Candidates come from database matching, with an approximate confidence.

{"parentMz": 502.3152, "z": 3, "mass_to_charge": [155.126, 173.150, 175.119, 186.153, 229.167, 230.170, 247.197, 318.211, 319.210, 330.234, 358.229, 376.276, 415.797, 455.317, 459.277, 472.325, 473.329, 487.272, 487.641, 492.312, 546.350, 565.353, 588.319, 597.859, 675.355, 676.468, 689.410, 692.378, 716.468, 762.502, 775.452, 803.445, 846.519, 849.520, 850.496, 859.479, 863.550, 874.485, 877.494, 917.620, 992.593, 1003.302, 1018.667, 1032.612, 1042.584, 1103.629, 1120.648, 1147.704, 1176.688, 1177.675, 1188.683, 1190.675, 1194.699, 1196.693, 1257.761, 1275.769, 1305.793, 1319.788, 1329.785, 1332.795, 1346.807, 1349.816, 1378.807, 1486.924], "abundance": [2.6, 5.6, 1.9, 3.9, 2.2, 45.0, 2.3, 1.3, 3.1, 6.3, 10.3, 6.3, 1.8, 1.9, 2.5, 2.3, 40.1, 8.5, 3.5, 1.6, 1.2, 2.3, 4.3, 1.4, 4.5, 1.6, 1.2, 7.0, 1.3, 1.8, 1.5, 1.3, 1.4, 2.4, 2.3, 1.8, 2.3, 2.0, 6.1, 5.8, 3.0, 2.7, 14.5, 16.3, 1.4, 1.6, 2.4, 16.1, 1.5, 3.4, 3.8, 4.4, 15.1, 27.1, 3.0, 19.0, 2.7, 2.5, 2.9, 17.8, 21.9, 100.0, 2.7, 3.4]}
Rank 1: [TMT6plex]-QETSK[TMT6plex]PK[TMT6plex]
Conf.: secure
Runners-up: none
Theoretical neutral mass: 1503.9229 Da
Matched intensity: 38%
Bond coverage: 6 of 6
Source protein: Calpastatin (CAST, A0A8P0NAE9)
Taxon: Canis lupus
Stretches of unproven order: none
Assigned peaks:
376.276 → y(1)
473.329 → y(2)
415.797 → y(3)++
917.620 → y(4)
1018.667 → y(5)
1147.704 → y(6)
358.229 → b(1)
487.272 → b(2)
588.319 → b(3)
675.355 → b(4)
1032.612 → b(5)
455.317 → y(2)-H2O
565.353 → y(6)-H2O++
330.234 → a(1)
459.277 → a(2)
230.170 → intact tag

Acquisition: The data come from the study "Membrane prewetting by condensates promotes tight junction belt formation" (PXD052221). Sample source (organism): Canis lupus familiaris. Experimental condition: strain: MDCK-II. The enzyme used for digestion was trypsin. The instrument was Orbitrap Fusion Lumos.